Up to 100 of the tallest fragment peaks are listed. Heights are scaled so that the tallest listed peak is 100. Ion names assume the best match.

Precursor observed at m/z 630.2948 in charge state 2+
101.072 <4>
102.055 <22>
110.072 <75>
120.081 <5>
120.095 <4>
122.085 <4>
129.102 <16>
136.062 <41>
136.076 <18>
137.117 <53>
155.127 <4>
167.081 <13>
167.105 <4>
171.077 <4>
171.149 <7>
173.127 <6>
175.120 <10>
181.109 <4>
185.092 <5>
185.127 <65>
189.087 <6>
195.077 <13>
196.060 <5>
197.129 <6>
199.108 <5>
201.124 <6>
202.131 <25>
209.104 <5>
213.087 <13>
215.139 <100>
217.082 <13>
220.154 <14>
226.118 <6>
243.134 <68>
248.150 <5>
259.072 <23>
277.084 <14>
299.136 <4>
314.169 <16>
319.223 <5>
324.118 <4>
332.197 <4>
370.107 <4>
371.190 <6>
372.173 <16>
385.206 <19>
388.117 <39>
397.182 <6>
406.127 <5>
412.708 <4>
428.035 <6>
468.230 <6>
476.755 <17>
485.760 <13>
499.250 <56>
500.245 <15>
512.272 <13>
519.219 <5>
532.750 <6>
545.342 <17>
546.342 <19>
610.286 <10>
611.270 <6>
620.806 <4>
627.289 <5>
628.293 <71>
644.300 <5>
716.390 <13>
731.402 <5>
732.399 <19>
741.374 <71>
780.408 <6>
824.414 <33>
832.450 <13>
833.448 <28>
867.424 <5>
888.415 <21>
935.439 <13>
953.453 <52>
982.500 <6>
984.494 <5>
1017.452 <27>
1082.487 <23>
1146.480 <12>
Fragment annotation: 102.055 Imm-E, 185.127 y1, 215.139 a2, 243.134 b2, 314.169 y2, 371.190 y6^2, 372.173 b3, 385.206 y3, 388.117 int(EEM[Oxidation]-H2O), 406.127 int(EEM[Oxidation]), 499.250 y4, 519.219 b4, 610.286 y5-H2O, 611.270 y5-NH3, 628.293 y5, 741.374 y6, 824.414 y7-CH4SO, 888.415 y7, 953.453 y8-CH4SO, 1017.452 y8, 1146.480 y9
Ranked matches:
1. IEEM[Oxidation]LENAER[Label:13C(6)15N(4)] (99%)
Modifications: oxidation on M4 and a heavy SILAC label on R10 | Elemental formula: C44[13C]6H84N10[15N]4O21S | Theoretical neutral mass: 1258.5739 Da | Explained intensity: 50% | Measured neutral mass: 1258.575 Da

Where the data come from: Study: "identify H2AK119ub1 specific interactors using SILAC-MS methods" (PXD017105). Taxonomy: Homo sapiens. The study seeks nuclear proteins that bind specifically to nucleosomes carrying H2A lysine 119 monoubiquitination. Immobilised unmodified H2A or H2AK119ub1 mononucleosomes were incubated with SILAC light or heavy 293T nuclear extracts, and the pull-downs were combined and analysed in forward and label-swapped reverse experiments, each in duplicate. Protein digestion was performed with trypsin. Mass spectrometer: Q Exactive. Fragmentation method: HCD.